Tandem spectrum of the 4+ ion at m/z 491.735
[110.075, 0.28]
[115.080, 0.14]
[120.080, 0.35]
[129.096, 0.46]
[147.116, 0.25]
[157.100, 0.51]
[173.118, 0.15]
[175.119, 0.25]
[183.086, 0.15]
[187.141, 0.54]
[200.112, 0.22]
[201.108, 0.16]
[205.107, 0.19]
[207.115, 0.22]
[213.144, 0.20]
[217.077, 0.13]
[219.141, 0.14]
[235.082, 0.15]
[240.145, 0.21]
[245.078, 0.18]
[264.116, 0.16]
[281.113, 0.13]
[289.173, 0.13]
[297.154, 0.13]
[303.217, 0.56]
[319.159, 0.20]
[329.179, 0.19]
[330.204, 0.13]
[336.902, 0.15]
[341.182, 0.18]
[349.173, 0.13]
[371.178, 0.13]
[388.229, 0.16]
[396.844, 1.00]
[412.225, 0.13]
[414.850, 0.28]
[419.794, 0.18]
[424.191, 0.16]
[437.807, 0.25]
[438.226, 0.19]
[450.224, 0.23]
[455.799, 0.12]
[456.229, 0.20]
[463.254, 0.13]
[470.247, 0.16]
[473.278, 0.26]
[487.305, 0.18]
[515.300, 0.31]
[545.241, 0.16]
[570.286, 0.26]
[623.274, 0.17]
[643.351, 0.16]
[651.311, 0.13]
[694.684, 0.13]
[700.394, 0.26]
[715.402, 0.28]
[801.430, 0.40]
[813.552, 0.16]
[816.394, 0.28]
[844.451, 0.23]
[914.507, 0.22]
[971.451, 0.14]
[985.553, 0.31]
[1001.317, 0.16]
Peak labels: 319.159 y3 +GDK | 456.229 y4 +H | 816.394 y7 +FVN | 651.311 y6-H2O | 120.080 imm F
Sequence: SKLM[+15.9949]SADEAAQFVNHGDK
Match confidence: weak

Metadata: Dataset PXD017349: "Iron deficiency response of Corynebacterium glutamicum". The analysed material came from Corynebacterium glutamicum ATCC 13032. The enzyme used for digestion was trypsin. These spectra were measured on TripleTOF 6600.